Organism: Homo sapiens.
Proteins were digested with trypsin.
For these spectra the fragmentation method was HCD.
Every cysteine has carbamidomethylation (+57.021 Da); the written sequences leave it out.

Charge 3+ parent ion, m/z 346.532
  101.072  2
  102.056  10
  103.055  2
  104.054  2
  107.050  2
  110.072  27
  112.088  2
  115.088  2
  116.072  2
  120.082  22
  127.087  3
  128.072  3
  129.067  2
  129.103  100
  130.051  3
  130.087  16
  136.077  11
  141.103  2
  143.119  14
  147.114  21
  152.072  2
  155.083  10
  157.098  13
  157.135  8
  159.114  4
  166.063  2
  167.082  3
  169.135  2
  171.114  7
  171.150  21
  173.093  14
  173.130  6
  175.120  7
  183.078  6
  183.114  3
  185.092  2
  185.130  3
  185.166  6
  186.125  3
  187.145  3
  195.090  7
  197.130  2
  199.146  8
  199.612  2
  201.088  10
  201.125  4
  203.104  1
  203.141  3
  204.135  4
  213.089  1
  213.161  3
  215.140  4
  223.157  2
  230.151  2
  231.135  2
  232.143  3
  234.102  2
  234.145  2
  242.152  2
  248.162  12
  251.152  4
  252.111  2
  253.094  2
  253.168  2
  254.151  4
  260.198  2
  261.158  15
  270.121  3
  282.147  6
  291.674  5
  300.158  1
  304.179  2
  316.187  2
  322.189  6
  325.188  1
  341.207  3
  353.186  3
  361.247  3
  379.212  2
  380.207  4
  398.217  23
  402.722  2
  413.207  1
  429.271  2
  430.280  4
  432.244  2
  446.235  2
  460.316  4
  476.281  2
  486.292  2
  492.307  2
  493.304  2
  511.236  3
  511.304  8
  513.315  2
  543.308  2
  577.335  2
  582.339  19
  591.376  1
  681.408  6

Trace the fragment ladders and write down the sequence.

A neutral mass of 1036.574 Da follows from the precursor at m/z 346.532 with charge 3+.

The y series goes from the C-terminus, and its starting value is water plus a proton (19.018):
y1 147.114: +128.096 = K
y2 204.135: +57.021 = G
y3 261.158: +57.023 = G
y4 398.217: +137.059 = H
y5 511.304: +113.087 = L/I
y6 582.339: +71.035 = A
y7 681.408: +99.069 = V
Remainder from the last y ion to MH+: 356.17 = a gap, left open

That gives <gap 356.17>VALHGGK; these steps do not settle the rest. L = Leu or Ile.

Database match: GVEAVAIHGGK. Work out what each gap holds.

356.17 Da is GVEA, whose residues add up to 356.170.
Calculated mass 1036.567 Da; observed 1036.574 Da.

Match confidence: very strong, 99%
Peaks accounted for: 102.06 -> imm(E) | 110.07 -> imm(H) | 129.10 -> a2 | 130.09 -> y1-17 | 143.12 -> internal AV-28 | 147.11 -> y1 | 157.10 -> b2 | 157.14 -> internal AI-28 | 171.11 -> internal AV | 173.09 -> internal EA-28 | 183.08 -> internal EA-18 | 185.13 -> internal AI | 186.13 -> y2-18 | 195.09 -> internal HG | 199.61 -> y4^2+ | 201.09 -> internal EA | 204.14 -> y2 | 223.16 -> internal IH-28 | 242.15 -> internal AVA | 251.15 -> internal IH | 252.11 -> internal HGG | 261.16 -> y3 | 282.15 -> internal VEA-18 | 291.67 -> y6^2+ | 300.16 -> internal VEA | 322.19 -> internal AIH | 341.21 -> y7^2+ | 379.21 -> internal AIHG | 380.21 -> y4-18 | 398.22 -> y4 | 432.24 -> y9-18^2+ | 511.30 -> y5 | 582.34 -> y6 | 681.41 -> y7